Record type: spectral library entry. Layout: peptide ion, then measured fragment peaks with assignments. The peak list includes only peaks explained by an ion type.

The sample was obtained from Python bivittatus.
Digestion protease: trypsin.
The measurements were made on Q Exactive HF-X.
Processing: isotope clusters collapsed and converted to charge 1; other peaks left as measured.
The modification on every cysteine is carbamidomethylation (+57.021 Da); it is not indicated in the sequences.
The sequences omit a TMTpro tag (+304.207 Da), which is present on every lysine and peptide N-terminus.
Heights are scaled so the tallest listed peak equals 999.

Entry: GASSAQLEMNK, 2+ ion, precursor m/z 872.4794
[
1743.952 [999] "p"
451.320 [183] "y1"
1048.560 [152] "b8"
806.432 [136] "b6"
305.215 [117] "cleaved tag"
1293.634 [102] "b10"
696.403 [93] "y3"
919.516 [89] "b7"
362.236 [83] "b1"
565.363 [82] "y2"
825.447 [72] "y4"
938.530 [64] "y5"
678.375 [58] "b5"
1179.600 [50] "b9"
433.273 [49] "b2"
607.338 [41] "b4"
520.305 [35] "b3"
1066.590 [32] "y6"
1137.626 [28] "y7"
1224.660 [28] "y8"
1382.719 [21] "y10"
405.279 [17] "a2"
778.438 [15] "a6"
]
Reliability: high, 99%

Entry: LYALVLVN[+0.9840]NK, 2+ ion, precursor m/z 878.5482
[
864.551 [999] "b5"
565.363 [996] "y2"
765.483 [876] "b4"
1756.086 [848] "p"
418.298 [766] "b1"
652.399 [743] "b3"
977.635 [648] "b6"
581.362 [451] "b2"
892.542 [395] "y5"
451.320 [380] "y1"
779.458 [367] "y4"
305.214 [365] "cleaved tag"
1076.703 [334] "b7"
390.303 [251] "a1"
1191.730 [247] "b8"
991.611 [178] "y6"
737.489 [111] "a4"
1338.798 [110] "y9"
1104.693 [108] "y7"
1175.731 [96] "y8"
553.366 [76] "a2"
836.556 [75] "a5"
663.363 [66] "y3-NH3"
136.076 [53] "Y immonium"
548.337 [50] "y2-NH3"
624.404 [41] "a3"
447.260 [39] "int YALV"
634.384 [35] "b3-H2O"
348.192 [30] "int YAL"
762.434 [26] "y4-NH3"
213.160 [26] "int LV"
]
Reliability: high, 99%

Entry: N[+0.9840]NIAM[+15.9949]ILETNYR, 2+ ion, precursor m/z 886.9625
[
1289.685 [999] "y11-CH4SO"
420.241 [842] "b1"
1772.916 [491] "p"
553.273 [207] "y4"
305.214 [186] "cleaved tag"
175.119 [167] "y1"
1353.683 [150] "y11"
865.440 [127] "b5"
718.406 [120] "b4"
534.285 [116] "b2"
1062.557 [97] "y9-CH4SO"
801.444 [97] "b5-CH4SO"
647.368 [91] "b3"
908.483 [82] "y7"
991.521 [76] "y8-CH4SO"
619.374 [73] "a3"
914.527 [67] "b6-CH4SO"
795.400 [66] "y6"
1175.643 [66] "y10-CH4SO"
321.156 [51] "y2-NH3"
536.246 [50] "y4-NH3"
136.076 [48] "Y immonium"
1027.610 [47] "b7-CH4SO"
1156.655 [47] "b8-CH4SO"
452.225 [44] "y3"
435.199 [41] "y3-NH3"
978.526 [39] "b6"
682.317 [39] "y5"
158.092 [37] "y1-NH3"
506.290 [37] "a2"
]
Reliability: high, 99%

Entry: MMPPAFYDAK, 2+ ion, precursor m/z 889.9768
[
1212.660 [999] "y8"
436.255 [902] "b1"
567.296 [803] "b2"
1778.953 [500] "p"
522.358 [433] "y2"
451.320 [273] "y1"
1115.607 [240] "y7"
305.215 [225] "cleaved tag"
408.260 [221] "a1"
691.309 [185] "int PPAFYD"
637.385 [177] "y3"
539.301 [168] "a2"
800.449 [164] "y4"
947.516 [140] "y5"
1343.699 [126] "y9"
1257.599 [111] "b8"
1018.555 [79] "y6"
832.439 [77] "b5"
979.507 [68] "b6"
413.219 [61] "int PPAF"
664.349 [55] "b3"
120.081 [44] "F immonium"
576.282 [44] "int PPAFY"
266.150 [42] "int PPA"
1194.650 [42] "y8-H2O"
951.514 [32] "a6"
1328.636 [31] "b9"
594.257 [26] "int PAFYD"
804.443 [25] "a5"
136.076 [24] "Y immonium"
1142.573 [24] "b7"
169.097 [22] "int PA"
316.166 [19] "int PAF"
]
Reliability: high, 99%

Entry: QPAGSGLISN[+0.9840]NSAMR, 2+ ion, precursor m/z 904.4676
[
433.273 [999] "b1"
578.271 [512] "y5"
405.278 [294] "a1"
305.214 [235] "cleaved tag"
175.119 [106] "y1"
1358.648 [96] "y14-NH3"
780.331 [63] "y7"
1063.519 [62] "y10"
915.523 [49] "b7"
1230.665 [47] "b10"
802.435 [43] "b6"
745.417 [40] "b5"
1278.605 [39] "y13"
1028.605 [39] "b8"
483.257 [33] "int PAGSGL"
561.243 [32] "y5-NH3"
289.133 [31] "y2-NH3"
693.299 [30] "y6"
464.228 [29] "y4"
]
Reliability: high, 99%